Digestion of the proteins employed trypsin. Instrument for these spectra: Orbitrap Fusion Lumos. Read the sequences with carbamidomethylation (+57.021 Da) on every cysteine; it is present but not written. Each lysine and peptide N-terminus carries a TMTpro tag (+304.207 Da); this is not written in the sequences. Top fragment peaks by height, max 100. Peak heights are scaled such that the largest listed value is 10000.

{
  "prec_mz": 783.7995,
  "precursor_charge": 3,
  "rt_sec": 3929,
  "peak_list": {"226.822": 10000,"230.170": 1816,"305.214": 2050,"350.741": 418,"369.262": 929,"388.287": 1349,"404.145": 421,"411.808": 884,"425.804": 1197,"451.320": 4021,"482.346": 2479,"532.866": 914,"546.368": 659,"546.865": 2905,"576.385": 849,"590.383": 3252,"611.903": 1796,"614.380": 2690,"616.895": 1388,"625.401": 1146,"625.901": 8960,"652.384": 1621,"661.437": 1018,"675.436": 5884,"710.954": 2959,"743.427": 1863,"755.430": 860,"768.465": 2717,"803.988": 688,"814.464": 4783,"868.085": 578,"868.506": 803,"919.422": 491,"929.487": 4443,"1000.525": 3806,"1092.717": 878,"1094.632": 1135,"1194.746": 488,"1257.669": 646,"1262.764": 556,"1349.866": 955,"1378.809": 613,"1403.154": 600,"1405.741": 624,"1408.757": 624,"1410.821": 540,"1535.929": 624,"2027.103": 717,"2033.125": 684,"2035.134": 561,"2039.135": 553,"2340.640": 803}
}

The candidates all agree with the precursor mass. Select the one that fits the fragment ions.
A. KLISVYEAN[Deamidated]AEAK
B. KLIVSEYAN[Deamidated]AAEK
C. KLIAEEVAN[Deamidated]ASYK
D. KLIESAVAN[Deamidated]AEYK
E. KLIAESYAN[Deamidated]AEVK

Choice D, KLIESAVAN[Deamidated]AEYK.

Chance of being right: 0.99
Interpreted peaks:
ion	m/z
b6^2	625.901
b7^2	675.436
y4	814.464
y5	929.487
y1	451.320
y6	1000.525
b5^2	590.383
b8^2	710.954
b4^2	546.865
b9^2	768.465
y2	614.380
b3^2	482.346
whole tag	305.214
y3	743.427
b6-H2O^2	616.895
b2^2	425.804
b7	1349.866
b1^2	369.262
b4	1092.717
b11^2	868.506
b10^2	803.988
y9	1257.669
b9	1535.929